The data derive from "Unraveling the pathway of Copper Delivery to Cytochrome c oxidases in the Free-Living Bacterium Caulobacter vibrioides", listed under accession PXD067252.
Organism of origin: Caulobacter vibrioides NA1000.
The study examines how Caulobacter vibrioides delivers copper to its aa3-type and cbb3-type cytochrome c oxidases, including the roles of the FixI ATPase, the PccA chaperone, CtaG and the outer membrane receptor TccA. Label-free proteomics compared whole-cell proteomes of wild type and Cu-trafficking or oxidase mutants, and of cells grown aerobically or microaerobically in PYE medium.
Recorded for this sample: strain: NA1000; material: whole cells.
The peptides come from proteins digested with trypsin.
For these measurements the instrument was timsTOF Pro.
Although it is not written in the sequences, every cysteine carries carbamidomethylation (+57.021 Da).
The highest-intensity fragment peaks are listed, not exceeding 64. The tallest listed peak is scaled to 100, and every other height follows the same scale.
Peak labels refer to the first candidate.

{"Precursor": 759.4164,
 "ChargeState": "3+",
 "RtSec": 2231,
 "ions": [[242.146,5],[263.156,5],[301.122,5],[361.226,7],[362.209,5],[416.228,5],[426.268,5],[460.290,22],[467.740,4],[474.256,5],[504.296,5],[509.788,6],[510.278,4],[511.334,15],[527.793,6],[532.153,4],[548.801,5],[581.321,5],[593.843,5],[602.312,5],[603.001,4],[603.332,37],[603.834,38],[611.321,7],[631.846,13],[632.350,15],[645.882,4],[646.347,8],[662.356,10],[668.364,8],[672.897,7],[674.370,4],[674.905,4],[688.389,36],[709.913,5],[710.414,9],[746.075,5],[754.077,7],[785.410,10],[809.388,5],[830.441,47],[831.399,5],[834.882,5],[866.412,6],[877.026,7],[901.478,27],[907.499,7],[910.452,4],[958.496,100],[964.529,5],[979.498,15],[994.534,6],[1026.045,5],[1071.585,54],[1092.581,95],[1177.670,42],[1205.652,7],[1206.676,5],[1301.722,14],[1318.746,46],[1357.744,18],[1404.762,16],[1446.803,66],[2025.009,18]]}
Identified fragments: y3 = 361.23; y4 = 460.29; y6 = 662.36; y8 = 830.44; y9 = 901.48; y10 = 958.50; y11 = 1071.59; b5 = 511.33; b7 2+ = 362.21; b9 = 907.50; b11 = 1092.58; b12 = 1205.65; b12 2+ = 603.33; b13 = 1318.75; b14 2+ = 688.39; b15 = 1446.80; b13-NH3 = 1301.72; b14-H2O = 1357.74; a12 = 1177.67; b12 2+ isotope = 603.83
Interpretation: LLGARPDPSQGLLGAAPSDVVSR (0.98)
Elemental formula: C98H166N30O32 | Calculated mass: 2275.2284 Da | Share of listed intensity explained: 71% | Bonds covered: 11 of 22 | Neutral mass: 2275.227 Da | Order not shown by the fragments: L1-R5, P6-D7, P8-S9, Q10-G11, A16-P17, S18-D19, V21-R23